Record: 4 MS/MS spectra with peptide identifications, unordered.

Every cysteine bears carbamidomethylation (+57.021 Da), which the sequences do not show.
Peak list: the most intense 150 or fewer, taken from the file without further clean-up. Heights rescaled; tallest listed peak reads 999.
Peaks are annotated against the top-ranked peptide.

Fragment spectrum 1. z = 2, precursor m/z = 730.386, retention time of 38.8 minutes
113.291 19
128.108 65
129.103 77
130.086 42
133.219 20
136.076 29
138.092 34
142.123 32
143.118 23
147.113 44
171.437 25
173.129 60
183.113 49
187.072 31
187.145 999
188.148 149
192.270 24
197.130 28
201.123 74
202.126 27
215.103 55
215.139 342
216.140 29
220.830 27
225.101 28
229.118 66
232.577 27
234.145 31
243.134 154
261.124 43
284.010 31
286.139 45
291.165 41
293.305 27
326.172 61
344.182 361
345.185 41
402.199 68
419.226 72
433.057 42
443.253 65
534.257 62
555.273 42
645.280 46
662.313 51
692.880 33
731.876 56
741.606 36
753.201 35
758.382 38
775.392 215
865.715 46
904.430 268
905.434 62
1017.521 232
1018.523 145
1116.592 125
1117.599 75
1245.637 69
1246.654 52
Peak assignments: 147.113 y1, 234.145 y2, 291.165 y3, 419.226 y4, 534.257 y5, 662.313 y6, 775.392 y7, 904.430 y8, 1017.521 y9, 1116.592 y10, 1245.637 y11, 215.139 b2, 344.182 b3, 443.253 b4, 129.103 y1-H2O, 130.086 y1-NH3, 402.199 y4-NH3, 645.280 y6-NH3, 197.130 b2-H2O, 326.172 b3-H2O, 187.145 a2, 201.123 int. EV-CO, 229.118 int. EV, 243.134 int. IE, 188.148 a2 13C, 202.126 int. EV-CO 13C, 216.140 b2 13C, 345.185 b3 13C, 905.434 y8 13C, 1018.523 y9 13C, 1117.599 y10 13C
Leading candidate: TIEVLQ[+0.9840]LQDQGSK (prob. 0.99)
Share of listed intensity explained: 79%
Protein's organism: Homo sapiens

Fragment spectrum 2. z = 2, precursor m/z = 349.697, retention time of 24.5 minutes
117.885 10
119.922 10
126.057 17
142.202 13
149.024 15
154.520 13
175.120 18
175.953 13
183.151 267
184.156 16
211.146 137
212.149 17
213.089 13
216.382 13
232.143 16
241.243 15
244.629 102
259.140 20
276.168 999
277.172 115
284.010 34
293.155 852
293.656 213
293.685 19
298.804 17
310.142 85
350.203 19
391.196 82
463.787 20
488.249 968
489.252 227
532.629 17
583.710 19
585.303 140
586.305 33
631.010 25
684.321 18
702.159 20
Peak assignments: 175.120 y1, 276.168 y2, 391.196 y3, 488.249 y4, 244.629 y4++, 585.303 y5, 293.155 y5++, 211.146 b2, 259.140 y2-NH3, 183.151 a2, 213.089 int. PD, 310.142 int. PPD, 184.156 a2 13C, 212.149 b2 13C, 277.172 y2 13C, 293.656 y5++ 13C, 489.252 y4 13C, 586.305 y5 13C
Leading candidate: LPPDTR (prob. 0.99)
Share of listed intensity explained: 93%

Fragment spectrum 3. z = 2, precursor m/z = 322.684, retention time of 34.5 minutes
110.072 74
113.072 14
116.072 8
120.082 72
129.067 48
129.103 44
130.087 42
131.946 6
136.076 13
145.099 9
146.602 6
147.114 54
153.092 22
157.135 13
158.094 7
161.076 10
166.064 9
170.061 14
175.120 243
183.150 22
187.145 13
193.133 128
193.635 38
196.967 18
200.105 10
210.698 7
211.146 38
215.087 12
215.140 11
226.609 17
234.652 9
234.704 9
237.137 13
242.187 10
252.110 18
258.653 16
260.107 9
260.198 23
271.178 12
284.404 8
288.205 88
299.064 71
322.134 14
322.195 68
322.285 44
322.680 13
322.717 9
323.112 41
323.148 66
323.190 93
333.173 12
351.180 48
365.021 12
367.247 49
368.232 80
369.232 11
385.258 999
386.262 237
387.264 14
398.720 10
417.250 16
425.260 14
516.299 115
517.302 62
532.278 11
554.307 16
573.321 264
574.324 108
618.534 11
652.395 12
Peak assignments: 175.120 y1, 288.205 y2, 385.258 y3, 516.299 y4, 258.653 y4++, 573.321 y5, 129.067 b2, 260.107 b3, 158.094 y1-NH3, 271.178 y2-NH3, 367.247 y3-H2O, 368.232 y3-NH3, 183.150 int. PL-CO, 211.146 int. PL, 369.232 y3-NH3 13C, 386.262 y3 13C, 387.264 y3 13C2, 517.302 y4 13C, 574.324 y5 13C
Leading candidate: AGMPLR (prob. 0.99)
Share of listed intensity explained: 64%
Protein's organism: Homo sapiens

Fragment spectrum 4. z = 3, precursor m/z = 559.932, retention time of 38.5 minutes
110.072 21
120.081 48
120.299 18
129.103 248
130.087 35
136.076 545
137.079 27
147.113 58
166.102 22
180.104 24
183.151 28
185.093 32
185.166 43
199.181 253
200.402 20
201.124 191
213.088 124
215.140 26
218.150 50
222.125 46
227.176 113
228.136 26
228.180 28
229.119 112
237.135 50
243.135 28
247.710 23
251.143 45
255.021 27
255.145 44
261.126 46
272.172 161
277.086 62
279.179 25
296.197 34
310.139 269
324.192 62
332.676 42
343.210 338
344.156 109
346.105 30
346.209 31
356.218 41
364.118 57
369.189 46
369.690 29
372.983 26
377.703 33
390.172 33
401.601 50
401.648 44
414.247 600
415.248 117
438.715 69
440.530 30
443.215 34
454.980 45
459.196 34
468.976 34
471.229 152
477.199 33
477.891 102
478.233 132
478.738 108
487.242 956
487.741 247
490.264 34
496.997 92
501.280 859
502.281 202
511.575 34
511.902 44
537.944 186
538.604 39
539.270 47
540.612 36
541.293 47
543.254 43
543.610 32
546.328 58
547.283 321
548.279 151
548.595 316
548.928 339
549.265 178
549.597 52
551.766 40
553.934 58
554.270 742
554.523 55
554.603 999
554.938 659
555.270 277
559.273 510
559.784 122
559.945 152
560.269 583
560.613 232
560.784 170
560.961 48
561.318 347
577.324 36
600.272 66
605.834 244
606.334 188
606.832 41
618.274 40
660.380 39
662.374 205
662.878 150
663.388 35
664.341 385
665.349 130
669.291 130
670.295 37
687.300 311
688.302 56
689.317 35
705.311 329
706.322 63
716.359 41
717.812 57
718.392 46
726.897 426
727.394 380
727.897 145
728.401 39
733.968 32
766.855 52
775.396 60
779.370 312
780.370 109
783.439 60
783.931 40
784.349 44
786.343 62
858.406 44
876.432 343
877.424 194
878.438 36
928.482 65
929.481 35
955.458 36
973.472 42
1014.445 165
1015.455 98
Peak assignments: 272.172 y2, 343.210 y3, 414.247 y4, 501.280 y5, 251.143 y5++, 664.341 y6, 332.676 y6++, 779.370 y7, 876.432 y8, 438.715 y8++, 973.472 y9, 487.242 y9++, 229.119 b2, 618.274 b5, 705.311 b6, 1014.445 b9, 255.145 y2-NH3, 858.406 y8-H2O, 955.458 y9-H2O, 478.233 y9-H2O++, 324.192 b3-H2O, 471.229 b4-H2O, 600.272 b5-H2O, 687.300 b6-H2O, 784.349 b7-H2O, 201.124 a2, 538.604 p-CH4SO+++, 553.934 p-H2O+++, 185.093 int. SP, 213.088 int. PD, 261.126 int. LM[+15.9949], 277.086 int. M[+15.9949]E, 310.139 int. PPD, 346.105 int. M[+15.9949]ES-H2O, 364.118 int. M[+15.9949]ES, 390.172 int. LM[+15.9949]E, 477.199 int. LM[+15.9949]ES, 136.076 imm. Y, 137.079 imm. Y 13C, 415.248 y4 13C, 478.738 y9-H2O++ 13C, 487.741 y9++ 13C, 502.281 y5 13C, 665.349 y6 13C, 688.302 b6-H2O 13C, 780.370 y7 13C, 1015.455 b9 13C
Leading candidate: EVLM[+15.9949]ESPPDYSAAPR (prob. 0.99)
Share of listed intensity explained: 41%
Protein's organism: Homo sapiens

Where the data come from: The analysed material came from Homo sapiens. The enzyme used for digestion was trypsin. Peptide fragmentation: HCD.